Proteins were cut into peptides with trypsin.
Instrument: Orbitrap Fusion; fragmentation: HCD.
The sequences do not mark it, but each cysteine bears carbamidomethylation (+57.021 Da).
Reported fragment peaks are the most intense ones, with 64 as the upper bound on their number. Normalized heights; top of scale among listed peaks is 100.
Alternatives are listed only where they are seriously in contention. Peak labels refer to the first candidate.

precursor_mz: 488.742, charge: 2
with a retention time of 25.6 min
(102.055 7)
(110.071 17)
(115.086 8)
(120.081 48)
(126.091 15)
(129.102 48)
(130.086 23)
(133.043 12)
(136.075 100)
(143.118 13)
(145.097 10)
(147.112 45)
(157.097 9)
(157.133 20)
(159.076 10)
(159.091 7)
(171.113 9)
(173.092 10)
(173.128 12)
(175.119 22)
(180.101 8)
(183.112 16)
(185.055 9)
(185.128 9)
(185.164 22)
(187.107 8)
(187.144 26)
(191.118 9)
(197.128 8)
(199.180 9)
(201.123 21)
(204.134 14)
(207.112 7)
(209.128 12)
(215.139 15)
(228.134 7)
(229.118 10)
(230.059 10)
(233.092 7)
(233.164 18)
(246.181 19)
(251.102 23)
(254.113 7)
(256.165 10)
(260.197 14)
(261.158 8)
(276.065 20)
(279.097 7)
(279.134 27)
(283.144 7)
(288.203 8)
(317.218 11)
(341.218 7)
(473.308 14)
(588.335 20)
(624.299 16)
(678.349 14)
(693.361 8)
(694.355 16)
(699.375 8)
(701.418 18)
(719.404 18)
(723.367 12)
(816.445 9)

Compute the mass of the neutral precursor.
975.469 Da; that is (m/z − 1.00728) times 2.

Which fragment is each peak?
129.102 -> y1-H2O; 147.112 -> y1; 130.086 -> y1-NH3; 276.065 -> b2; 588.335 -> y6; 701.418 -> y7; 260.197 -> y2; 473.308 -> y5; 133.043 -> a1; 317.218 -> y3; 816.445 -> y8

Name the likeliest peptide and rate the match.
CDIDGVGIK
Match probability: 0.99